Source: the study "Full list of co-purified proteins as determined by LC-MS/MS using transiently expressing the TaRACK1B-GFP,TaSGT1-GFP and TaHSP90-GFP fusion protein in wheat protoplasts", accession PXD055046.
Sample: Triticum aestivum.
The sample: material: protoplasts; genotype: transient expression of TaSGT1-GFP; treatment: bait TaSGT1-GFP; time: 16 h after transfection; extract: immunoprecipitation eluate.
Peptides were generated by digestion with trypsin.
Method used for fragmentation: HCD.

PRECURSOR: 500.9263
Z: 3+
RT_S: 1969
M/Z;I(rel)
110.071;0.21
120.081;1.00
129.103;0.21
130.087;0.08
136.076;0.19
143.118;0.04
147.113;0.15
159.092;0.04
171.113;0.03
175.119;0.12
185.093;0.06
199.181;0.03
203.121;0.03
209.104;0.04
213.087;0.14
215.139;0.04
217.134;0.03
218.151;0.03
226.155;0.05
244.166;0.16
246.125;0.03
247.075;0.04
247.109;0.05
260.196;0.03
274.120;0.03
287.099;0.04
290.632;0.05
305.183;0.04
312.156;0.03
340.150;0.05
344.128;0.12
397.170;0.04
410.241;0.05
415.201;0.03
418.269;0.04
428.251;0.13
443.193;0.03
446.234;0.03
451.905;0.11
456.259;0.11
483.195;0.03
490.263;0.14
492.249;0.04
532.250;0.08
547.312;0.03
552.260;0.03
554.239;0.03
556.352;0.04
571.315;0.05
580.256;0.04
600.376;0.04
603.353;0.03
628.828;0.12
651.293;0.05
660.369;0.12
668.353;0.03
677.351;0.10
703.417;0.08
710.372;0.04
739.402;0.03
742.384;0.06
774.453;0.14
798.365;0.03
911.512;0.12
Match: FPDMVHAFKPSPK
Assignment confidence: near certain
Molecular formula: C71H105N17O17S
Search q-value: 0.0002
Measured neutral mass: 1499.757 Da
Order not fixed by the main ion series: M4-V5, P10-S11
Marked peaks: immonium H 110.071, immonium F 120.081, y1-H2O 129.103, y1-NH3 130.087, y1 147.113, int(PS) 185.093, int(HA) 209.104, int(PD) 213.087, a2 217.134, y2-H2O 226.155, y2 244.166, int(DM) 247.075, int(PDM) 344.128, y4-H2O 410.241, y4 428.251, y12+++ 451.905, y8++ 456.259, y5 556.352, y10++ 571.315, int(PDMVH) 580.256, y11++ 628.828, int(PDMVHA) 651.293, y12-H2O++ 668.353, y12++ 677.351, y6 703.417, y7 774.453, b7 798.365, y8 911.512